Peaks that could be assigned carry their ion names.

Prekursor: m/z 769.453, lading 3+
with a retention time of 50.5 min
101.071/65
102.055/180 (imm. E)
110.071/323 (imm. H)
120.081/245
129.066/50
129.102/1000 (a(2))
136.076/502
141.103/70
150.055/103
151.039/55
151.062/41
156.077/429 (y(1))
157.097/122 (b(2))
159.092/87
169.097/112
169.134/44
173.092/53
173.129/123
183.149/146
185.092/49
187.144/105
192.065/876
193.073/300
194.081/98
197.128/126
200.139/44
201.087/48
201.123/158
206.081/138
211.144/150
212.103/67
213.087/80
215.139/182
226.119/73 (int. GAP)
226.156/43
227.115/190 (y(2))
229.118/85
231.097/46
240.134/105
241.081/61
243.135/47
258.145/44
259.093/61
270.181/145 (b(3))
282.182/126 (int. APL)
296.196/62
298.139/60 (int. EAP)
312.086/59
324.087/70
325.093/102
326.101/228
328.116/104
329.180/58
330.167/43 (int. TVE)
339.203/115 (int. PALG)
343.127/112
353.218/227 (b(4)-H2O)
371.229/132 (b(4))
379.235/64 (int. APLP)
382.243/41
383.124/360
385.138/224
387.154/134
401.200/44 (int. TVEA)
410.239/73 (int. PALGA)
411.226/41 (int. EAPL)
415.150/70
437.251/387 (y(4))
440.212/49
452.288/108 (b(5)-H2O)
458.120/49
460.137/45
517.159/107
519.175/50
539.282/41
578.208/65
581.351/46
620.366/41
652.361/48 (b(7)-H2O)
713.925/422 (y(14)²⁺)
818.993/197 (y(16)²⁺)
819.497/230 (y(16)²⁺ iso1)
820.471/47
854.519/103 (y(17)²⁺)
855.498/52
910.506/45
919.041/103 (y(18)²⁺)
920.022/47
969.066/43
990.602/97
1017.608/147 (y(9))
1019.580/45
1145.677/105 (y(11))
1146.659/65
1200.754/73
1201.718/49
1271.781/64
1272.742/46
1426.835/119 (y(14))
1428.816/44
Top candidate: GVLTVEAPLPALGAPEKLIPIAH (almost certain)
Modifications: none
Backbone bonds with an ion: 12 of 22
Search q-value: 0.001

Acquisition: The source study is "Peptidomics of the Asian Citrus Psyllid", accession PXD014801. The sample derives from Diaphorina citri. The study develops methods to extract endogenous peptides from the Asian citrus psyllid, the insect vector of the bacteria causing Huanglongbing, and describes its native peptidome with a focus on candidate neuropeptides. Phenol, chloroform/methanol and TCA/acetone extraction methods were compared. These are peptides measured without any protease digest. Mass spectrometer used: Orbitrap Fusion Lumos.